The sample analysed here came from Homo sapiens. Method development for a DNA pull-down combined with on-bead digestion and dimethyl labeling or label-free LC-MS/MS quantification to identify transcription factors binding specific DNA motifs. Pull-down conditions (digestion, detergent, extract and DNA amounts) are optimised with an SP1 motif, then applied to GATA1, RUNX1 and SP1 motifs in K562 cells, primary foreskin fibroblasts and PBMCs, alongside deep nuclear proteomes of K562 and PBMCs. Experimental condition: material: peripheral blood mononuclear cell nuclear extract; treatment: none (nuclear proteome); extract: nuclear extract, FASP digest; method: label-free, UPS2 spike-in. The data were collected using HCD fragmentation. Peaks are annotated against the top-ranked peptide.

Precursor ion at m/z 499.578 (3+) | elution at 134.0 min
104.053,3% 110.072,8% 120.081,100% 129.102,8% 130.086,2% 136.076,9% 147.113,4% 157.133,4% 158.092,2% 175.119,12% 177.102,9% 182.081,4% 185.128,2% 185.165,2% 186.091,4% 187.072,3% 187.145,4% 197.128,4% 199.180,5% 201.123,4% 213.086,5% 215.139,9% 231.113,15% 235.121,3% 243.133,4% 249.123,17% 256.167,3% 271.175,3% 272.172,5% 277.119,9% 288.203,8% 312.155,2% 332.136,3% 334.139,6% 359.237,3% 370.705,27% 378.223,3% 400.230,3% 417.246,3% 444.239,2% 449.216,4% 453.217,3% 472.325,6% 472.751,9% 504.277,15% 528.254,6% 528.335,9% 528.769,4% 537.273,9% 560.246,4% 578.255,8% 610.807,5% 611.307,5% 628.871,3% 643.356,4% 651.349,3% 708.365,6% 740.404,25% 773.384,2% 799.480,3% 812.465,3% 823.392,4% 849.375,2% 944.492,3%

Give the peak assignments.
imm(F) 120.08, y1-NH3 158.09, y1 175.12, internal-EG 187.07, internal-PD 213.09, a2 249.12, y2 272.17, b2 277.12, internal-FEG 334.14, y6²⁺ 370.71, y3 400.23, y7²⁺ 444.24, y8²⁺ 472.75, y9²⁺ 537.27, y10²⁺ 610.81, y10²⁺ isotope 611.31, y5 643.36, y6 740.40, y8 944.49

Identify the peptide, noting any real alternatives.
EFFEGFPDKQPR
Probability: 99%